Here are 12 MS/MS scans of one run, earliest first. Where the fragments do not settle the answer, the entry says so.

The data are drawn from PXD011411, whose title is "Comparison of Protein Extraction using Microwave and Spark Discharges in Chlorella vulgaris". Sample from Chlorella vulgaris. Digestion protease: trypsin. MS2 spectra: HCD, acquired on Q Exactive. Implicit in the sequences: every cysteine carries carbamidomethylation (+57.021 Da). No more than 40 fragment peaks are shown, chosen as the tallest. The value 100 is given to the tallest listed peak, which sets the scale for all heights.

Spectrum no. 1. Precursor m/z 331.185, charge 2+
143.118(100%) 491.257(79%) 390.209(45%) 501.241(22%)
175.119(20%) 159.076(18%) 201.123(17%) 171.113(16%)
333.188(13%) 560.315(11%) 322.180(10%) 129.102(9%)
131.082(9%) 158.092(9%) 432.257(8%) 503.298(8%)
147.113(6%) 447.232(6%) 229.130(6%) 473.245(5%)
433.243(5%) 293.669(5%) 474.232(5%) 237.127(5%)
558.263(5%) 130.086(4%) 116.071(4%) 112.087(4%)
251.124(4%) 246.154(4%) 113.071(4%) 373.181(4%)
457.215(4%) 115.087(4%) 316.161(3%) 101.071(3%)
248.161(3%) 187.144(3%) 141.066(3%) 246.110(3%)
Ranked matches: {"GLTGSAR": 0.95}
Calculated monoisotopic mass: 660.3555 Da
Protein's organism: Chlorella vulgaris
Annotated peaks: 112.087 (imm. R-NH3) | 131.082 (int(TG-CO)) | 141.066 (int(TG-H2O)) | 143.118 (a2) | 158.092 (y1-NH3) | 159.076 (int(TG)) | 171.113 (b2) | 175.119 (y1) | 229.130 (y2-NH3) | 237.127 (y5-H2O^2+) | 246.110 (int(TGS)) | 246.154 (y2) | 293.669 (y6-H2O^2+) | 316.161 (y3-NH3) | 322.180 (parent-H2O^2+) | 333.188 (y3) | 373.181 (y4-NH3) | 390.209 (y4) | 473.245 (y5-H2O) | 474.232 (y5-NH3) | 491.257 (y5)

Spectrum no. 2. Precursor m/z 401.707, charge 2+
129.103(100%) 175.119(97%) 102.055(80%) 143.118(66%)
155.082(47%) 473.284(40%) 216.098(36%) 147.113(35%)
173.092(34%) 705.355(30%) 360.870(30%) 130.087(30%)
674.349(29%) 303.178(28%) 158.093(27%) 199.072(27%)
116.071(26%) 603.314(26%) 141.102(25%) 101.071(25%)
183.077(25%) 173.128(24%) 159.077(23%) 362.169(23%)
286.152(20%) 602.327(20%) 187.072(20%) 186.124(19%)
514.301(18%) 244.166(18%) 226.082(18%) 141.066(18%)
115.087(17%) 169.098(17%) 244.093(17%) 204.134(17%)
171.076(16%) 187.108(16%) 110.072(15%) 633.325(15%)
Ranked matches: {"QADAELR": 0.35, "QDALAER": 0.20, "AGDAAAAAGK": 0.15, "QAEVEAR": 0.05}
More than one peptide fits the precursor and some of the fragments.
Annotated peaks (first sequence): 101.071 (a1) | 102.055 (imm. E) | 158.093 (y1-NH3) | 175.119 (y1) | 183.077 (b2-NH3) | 603.314 (y5) | 674.349 (y6)

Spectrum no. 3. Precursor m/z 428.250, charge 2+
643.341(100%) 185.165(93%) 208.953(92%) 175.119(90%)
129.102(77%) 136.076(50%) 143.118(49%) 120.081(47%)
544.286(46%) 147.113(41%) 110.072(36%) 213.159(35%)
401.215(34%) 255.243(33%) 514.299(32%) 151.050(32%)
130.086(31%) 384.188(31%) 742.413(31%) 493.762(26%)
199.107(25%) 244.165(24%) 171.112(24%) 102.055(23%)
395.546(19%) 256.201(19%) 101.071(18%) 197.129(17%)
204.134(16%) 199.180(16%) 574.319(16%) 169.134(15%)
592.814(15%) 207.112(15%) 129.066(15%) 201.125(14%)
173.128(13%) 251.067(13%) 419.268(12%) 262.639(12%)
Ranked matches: {"IVEIPER": 0.90}
Calculated monoisotopic mass: 854.4862 Da
Protein's organism: Chlorella vulgaris
Annotated peaks: 102.055 (imm. E) | 175.119 (y1) | 185.165 (a2) | 213.159 (b2) | 384.188 (y3-NH3) | 401.215 (y3) | 514.299 (y4) | 643.341 (y5) | 742.413 (y6)

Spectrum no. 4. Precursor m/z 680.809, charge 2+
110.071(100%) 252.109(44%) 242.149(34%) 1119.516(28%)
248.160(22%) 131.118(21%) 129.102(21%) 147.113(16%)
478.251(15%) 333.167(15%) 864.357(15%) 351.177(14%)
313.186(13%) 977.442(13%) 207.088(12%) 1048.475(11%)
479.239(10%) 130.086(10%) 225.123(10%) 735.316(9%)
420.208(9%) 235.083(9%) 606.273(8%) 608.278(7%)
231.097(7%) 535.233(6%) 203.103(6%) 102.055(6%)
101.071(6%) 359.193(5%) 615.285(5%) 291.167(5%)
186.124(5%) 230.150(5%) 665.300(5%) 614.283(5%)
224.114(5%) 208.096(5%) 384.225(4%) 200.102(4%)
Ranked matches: no confident match

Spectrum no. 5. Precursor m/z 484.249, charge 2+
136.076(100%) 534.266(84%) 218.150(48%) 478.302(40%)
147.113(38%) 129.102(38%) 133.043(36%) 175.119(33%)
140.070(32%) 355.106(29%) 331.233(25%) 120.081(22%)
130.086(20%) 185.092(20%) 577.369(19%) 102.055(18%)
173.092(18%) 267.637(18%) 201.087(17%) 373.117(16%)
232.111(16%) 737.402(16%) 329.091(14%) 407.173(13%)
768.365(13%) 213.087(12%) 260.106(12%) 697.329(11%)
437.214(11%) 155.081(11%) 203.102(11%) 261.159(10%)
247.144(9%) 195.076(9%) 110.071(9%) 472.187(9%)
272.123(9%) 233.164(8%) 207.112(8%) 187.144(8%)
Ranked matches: {"ETCVFLAK": 0.99}
Calculated monoisotopic mass: 966.4845 Da
Protein's organism: Chlorella vulgaris
Annotated peaks: 102.055 (a1) | 120.081 (imm. F) | 129.102 (y1-H2O) | 130.086 (y1-NH3) | 133.043 (imm. C(cam)) | 147.113 (y1) | 203.102 (a2) | 213.087 (b2-H2O) | 218.150 (y2) | 331.233 (y3) | 373.117 (b3-H2O) | 407.173 (int(CVF)) | 472.187 (b4-H2O) | 478.302 (y4) | 577.369 (y5) | 737.402 (y6)

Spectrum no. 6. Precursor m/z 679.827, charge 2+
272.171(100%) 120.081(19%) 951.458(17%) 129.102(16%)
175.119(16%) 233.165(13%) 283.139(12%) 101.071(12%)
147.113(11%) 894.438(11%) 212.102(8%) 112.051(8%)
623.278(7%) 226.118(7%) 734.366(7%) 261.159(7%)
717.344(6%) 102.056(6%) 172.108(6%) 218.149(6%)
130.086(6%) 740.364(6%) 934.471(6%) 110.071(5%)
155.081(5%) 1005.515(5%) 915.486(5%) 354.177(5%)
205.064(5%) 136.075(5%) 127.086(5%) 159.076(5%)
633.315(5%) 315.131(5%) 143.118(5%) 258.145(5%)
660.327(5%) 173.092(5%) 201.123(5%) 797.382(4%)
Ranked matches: {"FLM(+15.99)GPGPANADPR": 0.90}
Calculated monoisotopic mass: 1357.6449 Da
Protein's organism: Chlorella vulgaris
Annotated peaks: 120.081 (imm. F) | 127.086 (int(GP-CO)) | 155.081 (int(GP)) | 175.119 (y1) | 205.064 (int(M(+15.99)G)) | 212.102 (int(GPG)) | 226.118 (int(GPA)) | 233.165 (a2) | 261.159 (b2) | 272.171 (y2) | 283.139 (int(PAN)) | 354.177 (int(PANA)) | 740.364 (y7) | 797.382 (y8) | 894.438 (y9) | 951.458 (y10)

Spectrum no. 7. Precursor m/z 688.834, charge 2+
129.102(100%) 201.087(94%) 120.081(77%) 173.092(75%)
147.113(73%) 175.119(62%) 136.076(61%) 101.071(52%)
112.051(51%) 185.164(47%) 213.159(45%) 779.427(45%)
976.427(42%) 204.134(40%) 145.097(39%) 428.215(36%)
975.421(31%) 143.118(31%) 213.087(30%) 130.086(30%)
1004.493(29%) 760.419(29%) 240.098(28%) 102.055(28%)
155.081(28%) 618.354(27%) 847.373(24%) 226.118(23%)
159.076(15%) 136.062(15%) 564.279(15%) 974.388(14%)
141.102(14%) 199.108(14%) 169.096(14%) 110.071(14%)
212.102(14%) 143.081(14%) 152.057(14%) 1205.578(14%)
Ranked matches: {"TAAEDEAASLAATR": 0.85}
Calculated monoisotopic mass: 1375.6579 Da
Protein's organism: Chlorella vulgaris
Annotated peaks: 102.055 (imm. E) | 145.097 (a2) | 155.081 (b2-H2O) | 173.092 (b2) | 175.119 (y1) | 226.118 (b3-H2O) | 618.354 (y6) | 760.419 (y8) | 1004.493 (y10)

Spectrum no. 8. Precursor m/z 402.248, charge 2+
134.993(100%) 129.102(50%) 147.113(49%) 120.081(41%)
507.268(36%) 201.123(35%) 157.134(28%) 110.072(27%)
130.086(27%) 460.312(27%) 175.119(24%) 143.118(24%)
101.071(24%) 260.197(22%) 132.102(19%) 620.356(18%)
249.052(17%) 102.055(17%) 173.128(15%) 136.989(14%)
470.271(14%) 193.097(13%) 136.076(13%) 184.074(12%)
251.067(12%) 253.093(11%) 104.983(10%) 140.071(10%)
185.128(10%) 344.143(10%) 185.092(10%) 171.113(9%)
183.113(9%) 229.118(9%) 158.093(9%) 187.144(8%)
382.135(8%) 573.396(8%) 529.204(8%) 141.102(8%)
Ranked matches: {"ETLSLLK": 0.80}
Annotated peaks: 102.055 (a1) | 129.102 (y1-H2O) | 130.086 (y1-NH3) | 147.113 (y1) | 260.197 (y2) | 460.312 (y4) | 573.396 (y5)

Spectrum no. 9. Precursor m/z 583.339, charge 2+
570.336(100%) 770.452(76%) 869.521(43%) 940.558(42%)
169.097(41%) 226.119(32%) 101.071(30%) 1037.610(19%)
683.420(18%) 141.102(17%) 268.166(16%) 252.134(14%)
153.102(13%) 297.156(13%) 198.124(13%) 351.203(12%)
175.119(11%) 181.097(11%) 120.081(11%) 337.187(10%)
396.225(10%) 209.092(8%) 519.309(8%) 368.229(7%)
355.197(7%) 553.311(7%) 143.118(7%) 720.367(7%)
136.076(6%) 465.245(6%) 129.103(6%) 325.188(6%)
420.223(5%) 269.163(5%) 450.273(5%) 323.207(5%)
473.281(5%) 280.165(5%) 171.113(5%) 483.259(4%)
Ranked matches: {"QPGLKDALPAR": 0.55}
Annotated peaks: 101.071 (a1) | 175.119 (y1) | 198.124 (a2) | 209.092 (b2-NH3) | 226.119 (b2) | 268.166 (int(PGL)) | 368.229 (a4) | 396.225 (b4) | 519.309 (y10^2+) | 770.452 (y7) | 940.558 (y9) | 1037.610 (y10)

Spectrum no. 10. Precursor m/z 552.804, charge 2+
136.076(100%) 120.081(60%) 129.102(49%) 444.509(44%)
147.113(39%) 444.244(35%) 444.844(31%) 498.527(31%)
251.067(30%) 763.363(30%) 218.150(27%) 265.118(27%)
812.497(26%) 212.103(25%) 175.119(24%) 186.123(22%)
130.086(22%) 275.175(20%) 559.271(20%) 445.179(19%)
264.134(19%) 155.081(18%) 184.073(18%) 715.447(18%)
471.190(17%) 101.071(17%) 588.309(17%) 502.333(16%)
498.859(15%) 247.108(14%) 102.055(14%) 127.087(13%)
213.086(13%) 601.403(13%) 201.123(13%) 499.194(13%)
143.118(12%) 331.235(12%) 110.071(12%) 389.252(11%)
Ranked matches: {"EYPNVLTLR": 0.95}
Calculated monoisotopic mass: 1103.5975 Da
Protein's organism: Chlorella vulgaris
Annotated peaks: 102.055 (a1) | 136.076 (imm. Y) | 175.119 (y1) | 265.118 (a2) | 389.252 (y3) | 502.333 (y4) | 601.403 (y5) | 715.447 (y6) | 812.497 (y7)

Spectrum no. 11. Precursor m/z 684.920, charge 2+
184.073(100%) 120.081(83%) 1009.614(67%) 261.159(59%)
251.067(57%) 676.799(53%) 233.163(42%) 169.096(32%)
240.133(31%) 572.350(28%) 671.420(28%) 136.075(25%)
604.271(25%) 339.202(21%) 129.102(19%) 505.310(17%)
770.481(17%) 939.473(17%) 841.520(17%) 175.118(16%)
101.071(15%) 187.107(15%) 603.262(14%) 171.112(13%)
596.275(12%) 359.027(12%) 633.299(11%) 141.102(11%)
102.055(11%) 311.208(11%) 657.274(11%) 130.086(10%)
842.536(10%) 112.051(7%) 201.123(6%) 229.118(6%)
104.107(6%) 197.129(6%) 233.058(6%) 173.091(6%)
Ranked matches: {"FLVPAAVVGAVLGR": 0.95}
Calculated monoisotopic mass: 1367.8289 Da
Protein's organism: Chlorella vulgaris
Annotated peaks: 120.081 (imm. F) | 175.118 (y1) | 233.163 (a2) | 240.133 (int(PAA)) | 261.159 (b2) | 339.202 (int(VPAA)) | 505.310 (y11^2+) | 572.350 (y6) | 671.420 (y7) | 770.481 (y8) | 841.520 (y9) | 1009.614 (y11)

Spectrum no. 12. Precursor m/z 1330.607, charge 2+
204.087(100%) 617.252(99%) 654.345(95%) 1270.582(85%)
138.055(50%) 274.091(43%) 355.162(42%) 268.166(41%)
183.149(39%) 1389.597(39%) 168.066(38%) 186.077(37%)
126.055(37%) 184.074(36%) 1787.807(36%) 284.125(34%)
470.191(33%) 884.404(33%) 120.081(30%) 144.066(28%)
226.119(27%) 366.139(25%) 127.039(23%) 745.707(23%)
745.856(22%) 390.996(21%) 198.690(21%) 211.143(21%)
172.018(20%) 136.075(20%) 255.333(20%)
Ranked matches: unassigned